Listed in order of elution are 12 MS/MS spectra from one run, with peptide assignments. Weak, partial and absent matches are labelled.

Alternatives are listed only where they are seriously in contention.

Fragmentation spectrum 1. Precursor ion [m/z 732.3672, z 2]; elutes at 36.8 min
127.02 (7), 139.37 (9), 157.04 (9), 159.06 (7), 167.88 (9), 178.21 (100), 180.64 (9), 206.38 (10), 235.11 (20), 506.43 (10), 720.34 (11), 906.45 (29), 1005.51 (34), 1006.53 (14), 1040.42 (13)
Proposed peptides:
* ANSSVVSVNC[Carbamidomethyl]K[GG]GK (likely)
* ANSSVVSVNC[Carbamidomethyl]KGK[GG] (long shot)
The doubt is over which residue is modified.
Labelled peaks, taking the likeliest candidate:
- y5+, 720.34
- y7+, 906.45
- y8+, 1005.51

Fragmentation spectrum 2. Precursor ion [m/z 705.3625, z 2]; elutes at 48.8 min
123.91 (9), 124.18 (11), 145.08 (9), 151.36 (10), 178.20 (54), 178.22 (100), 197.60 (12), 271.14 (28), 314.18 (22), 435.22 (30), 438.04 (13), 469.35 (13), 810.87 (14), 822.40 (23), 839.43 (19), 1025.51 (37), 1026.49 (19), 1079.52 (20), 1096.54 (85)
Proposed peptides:
* AK[GG]AWQYLSNSK (very likely)
Labelled peaks:
- b2+, 314.18
- y4+, 435.22
- y7-NH3+, 822.40
- y7+, 839.43
- y8+, 1025.51
- y9-NH3+, 1079.52
- y9+, 1096.54

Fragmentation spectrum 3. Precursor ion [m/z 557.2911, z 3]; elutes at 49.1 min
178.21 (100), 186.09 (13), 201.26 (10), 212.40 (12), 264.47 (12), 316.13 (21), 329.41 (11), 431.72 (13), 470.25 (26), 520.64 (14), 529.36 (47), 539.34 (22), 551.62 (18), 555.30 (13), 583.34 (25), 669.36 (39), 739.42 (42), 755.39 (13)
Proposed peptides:
* QGFPMK[GG]QGVLTHGR (very likely)
Labelled peaks:
- b2+, 186.09
- b3-NH3+, 316.13
- y4+, 470.25
- p-NH3+++, 551.62
- y5+, 583.34
- y11++, 669.36
- y7+, 739.42

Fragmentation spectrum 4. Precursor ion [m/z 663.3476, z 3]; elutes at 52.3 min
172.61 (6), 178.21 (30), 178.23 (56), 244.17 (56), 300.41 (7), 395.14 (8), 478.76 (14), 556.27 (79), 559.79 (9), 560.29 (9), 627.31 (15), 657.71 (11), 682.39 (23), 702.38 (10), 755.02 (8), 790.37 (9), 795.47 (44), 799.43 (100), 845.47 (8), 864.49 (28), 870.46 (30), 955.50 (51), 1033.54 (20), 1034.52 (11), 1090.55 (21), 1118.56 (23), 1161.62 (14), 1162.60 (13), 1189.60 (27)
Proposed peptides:
* VSRPLELC[Carbamidomethyl]YAPTK[GG]DPK (very likely)
Labelled peaks:
- y2+, 244.17
- internal C[Carbamidomethyl]YA, 395.14
- internal PTK[GG]D, 556.27
- b9++, 559.79
- b9++ isotope, 560.29
- b6+, 682.39
- y5+, 702.38
- b7+, 795.47
- y6+, 799.43
- y7+, 870.46
- b8+, 955.50
- y8+, 1033.54
- b9+, 1118.56
- a10+, 1161.62
- b10+, 1189.60

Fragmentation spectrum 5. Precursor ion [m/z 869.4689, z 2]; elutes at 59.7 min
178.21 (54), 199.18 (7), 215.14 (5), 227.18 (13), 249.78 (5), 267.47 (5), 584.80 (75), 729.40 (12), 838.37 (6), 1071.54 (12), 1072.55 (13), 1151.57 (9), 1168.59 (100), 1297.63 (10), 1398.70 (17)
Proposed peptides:
* ILLTEPPMNPTK[GG]NR (very likely)
Labelled peaks:
- a2+, 199.18
- internal LT, 215.14
- b2+, 227.18
- y9++, 584.80
- y5+, 729.40
- y8+, 1071.54
- y8+ isotope, 1072.55
- y9-NH3+, 1151.57
- y9+, 1168.59
- y10+, 1297.63
- y11+, 1398.70

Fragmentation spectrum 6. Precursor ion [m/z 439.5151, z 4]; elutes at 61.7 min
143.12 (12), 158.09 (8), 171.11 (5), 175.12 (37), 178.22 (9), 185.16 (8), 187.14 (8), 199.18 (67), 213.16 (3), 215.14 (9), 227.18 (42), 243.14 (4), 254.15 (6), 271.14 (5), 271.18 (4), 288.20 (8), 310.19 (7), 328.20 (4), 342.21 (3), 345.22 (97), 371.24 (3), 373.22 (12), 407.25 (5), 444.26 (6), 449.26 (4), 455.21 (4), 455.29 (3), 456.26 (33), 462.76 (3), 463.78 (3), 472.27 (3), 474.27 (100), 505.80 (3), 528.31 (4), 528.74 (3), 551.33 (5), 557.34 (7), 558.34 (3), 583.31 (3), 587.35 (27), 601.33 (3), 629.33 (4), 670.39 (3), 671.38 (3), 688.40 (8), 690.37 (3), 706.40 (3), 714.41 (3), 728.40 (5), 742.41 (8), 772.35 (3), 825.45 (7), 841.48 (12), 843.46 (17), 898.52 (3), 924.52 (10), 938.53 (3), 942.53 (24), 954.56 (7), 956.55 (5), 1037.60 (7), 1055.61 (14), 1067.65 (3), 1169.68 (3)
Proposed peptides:
* ILVKK[GG]EELTLEGIR (toss-up)
* ILVK[GG]KEELTLEGIR (toss-up)
The doubt is over which residue is modified.
Labelled peaks, taking the likeliest candidate:
- internal GI-CO, 143.12
- y1-NH3+, 158.09
- internal GI, 171.11
- y1+, 175.12
- internal LV-CO, 185.16
- internal LT-CO, 187.14
- a2+, 199.18
- internal LV, 213.16
- internal LT, 215.14
- b2+, 227.18
- internal EL, 243.14
- y2-NH3+, 271.18
- y2+, 288.20
- y3-NH3+, 328.20
- y3+, 345.22
- internal KK[GG], 371.24
- y4-H2O+, 456.26
- y4+, 474.27
- y5+, 587.35
- internal KK[GG]EE, 629.33
- y6-H2O+, 670.39
- y6+, 688.40
- y11-H2O++, 706.40
- b7+, 954.56
- b8+, 1067.65

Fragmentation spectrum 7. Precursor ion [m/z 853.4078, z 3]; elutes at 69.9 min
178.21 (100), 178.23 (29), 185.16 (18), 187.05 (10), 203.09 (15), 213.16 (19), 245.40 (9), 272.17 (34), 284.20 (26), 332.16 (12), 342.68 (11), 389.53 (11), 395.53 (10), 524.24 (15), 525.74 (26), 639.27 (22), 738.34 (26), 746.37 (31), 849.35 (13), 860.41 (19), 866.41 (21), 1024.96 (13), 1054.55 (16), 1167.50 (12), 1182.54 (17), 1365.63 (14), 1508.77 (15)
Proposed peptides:
* M[Oxidation]AIQTQQSK[GG]FVNWQVDGEYR (very likely)
Labelled peaks:
- b3+, 332.16
- y4+, 524.24
- y5+, 639.27
- y6+, 738.34

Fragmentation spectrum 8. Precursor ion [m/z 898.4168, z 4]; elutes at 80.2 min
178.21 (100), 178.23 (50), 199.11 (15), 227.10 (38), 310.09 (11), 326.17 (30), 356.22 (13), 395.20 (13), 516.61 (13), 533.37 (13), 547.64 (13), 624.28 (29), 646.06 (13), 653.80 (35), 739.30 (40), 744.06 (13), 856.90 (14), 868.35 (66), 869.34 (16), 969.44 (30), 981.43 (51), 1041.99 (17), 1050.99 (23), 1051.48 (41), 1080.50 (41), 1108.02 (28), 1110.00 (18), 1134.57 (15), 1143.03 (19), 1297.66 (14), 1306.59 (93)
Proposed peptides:
* EGIKDGATMK[GG]TFC[Carbamidomethyl]GTPEYLAPEVLEDNDYGR (toss-up)
* EGIK[GG]DGATMKTFC[Carbamidomethyl]GTPEYLAPEVLEDNDYGR (long shot)
The doubt is over which residue is modified.
Labelled peaks, taking the likeliest candidate:
- internal TP, 199.11
- internal PE, 227.10
- internal PEV, 326.17
- y5+, 624.28
- y11++, 653.80
- y6+, 739.30
- y7+, 868.35
- b17++, 969.44
- y8+, 981.43
- y9+, 1080.50
- b20++, 1143.03
- y11+, 1306.59

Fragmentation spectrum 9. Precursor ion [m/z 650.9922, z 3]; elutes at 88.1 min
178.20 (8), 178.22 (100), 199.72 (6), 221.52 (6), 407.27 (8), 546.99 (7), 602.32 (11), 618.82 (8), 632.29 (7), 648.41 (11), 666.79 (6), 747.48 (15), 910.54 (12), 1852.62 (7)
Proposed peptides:
* ENSK[GG]SSMYYVLQFLK (very likely)
Labelled peaks:
- y3+, 407.27
- y5+, 648.41
- y6+, 747.48
- y7+, 910.54

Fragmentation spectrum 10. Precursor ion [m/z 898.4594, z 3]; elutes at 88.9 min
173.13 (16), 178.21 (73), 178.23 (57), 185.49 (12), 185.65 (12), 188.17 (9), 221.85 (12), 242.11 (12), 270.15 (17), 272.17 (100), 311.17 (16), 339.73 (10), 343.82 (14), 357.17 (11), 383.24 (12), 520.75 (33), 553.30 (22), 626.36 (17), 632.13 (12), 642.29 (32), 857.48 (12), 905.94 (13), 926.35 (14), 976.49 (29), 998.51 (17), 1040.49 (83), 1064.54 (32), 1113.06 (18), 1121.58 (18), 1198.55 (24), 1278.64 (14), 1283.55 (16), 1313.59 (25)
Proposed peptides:
* EGGLLTLAGAK[GG]AALDGTPGMIGYGM[Oxidation]AK (toss-up)
Labelled peaks:
- b4+, 357.17
- y10++, 520.75
- b6-H2O+, 553.30
- y6+, 642.29
- y17++, 905.94
- y10-CH4SO+, 976.49
- y10+, 1040.49
- y12+, 1198.55
- y13+, 1313.59

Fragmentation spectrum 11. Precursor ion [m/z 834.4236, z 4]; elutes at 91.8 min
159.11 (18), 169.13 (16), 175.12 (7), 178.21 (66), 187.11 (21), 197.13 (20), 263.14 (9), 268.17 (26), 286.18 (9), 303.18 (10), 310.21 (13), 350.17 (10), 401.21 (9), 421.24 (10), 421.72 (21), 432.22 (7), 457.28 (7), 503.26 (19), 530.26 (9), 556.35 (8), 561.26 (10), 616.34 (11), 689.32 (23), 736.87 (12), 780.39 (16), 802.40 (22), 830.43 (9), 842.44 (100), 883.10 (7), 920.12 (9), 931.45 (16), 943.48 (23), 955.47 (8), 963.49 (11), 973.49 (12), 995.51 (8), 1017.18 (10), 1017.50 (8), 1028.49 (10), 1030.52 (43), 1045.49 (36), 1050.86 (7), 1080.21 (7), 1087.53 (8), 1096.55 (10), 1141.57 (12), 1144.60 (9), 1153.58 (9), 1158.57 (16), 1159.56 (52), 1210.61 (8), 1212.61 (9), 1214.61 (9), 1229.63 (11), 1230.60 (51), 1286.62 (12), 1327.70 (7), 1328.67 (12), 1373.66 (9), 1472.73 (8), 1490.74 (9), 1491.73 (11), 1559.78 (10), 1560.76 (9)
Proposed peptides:
* VSVYLQNWSHVLSYVSK[GG]AESTPEIAEQR (near certain)
Labelled peaks:
- a2+, 159.11
- y1+, 175.12
- b2+, 187.11
- internal VY, 263.14
- b3-H2O+, 268.17
- b3+, 286.18
- y2+, 303.18
- internal SVY, 350.17
- internal SK[GG]A, 401.21
- y7++, 421.72
- y3+, 432.22
- y4+, 503.26
- internal SK[GG]AE, 530.26
- y5+, 616.34
- y12++, 736.87
- y13++, 780.39
- b14-NH3++, 830.43
- y7+, 842.44
- y8+, 943.48
- b8-NH3+, 973.49
- y25+++, 1017.18
- y9+, 1030.52
- y10-H2O+, 1141.57
- y10+, 1159.56
- b10+, 1214.61
- y11+, 1230.60
- y12+, 1472.73
- y13+, 1559.78

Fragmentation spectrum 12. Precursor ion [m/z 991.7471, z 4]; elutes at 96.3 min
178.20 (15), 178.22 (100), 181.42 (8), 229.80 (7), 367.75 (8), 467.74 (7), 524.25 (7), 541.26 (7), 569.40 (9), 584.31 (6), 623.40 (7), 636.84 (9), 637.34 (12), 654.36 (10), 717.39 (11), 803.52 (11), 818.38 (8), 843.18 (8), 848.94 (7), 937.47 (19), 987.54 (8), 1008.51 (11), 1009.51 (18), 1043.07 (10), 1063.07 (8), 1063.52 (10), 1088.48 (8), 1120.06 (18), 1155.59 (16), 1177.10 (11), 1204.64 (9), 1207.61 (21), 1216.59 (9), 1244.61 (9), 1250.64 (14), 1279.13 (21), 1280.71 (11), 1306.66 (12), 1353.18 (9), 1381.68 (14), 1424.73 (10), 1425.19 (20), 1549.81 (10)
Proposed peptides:
* QALNNLQSTFSGFGFINSENVFK[GG]VC[Carbamidomethyl]DEPHPLLVK (toss-up)
Labelled peaks:
- b5-NH3+, 524.25
- b5+, 541.26
- y5+, 569.40
- b6-NH3+, 637.34
- b6+, 654.36
- y7+, 803.52
- y18++, 1120.06
- y10+, 1207.61
- b12-NH3+, 1244.61
- y11+, 1306.66

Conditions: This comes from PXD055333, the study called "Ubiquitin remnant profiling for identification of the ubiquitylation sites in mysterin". Sample species: Homo sapiens. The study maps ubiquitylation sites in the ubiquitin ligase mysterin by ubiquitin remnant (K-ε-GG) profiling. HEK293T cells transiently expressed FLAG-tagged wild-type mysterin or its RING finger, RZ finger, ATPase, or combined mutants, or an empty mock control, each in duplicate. Recorded for this sample: strain: HEK293T; material: cells; genotype: mysterin RING finger mutant (H4014N) overexpression; extract: K-ε-GG ubiquitin remnant peptide enrichment. Proteins were cut into peptides with trypsin. Spectra were recorded on Orbitrap Fusion Lumos using HCD fragmentation.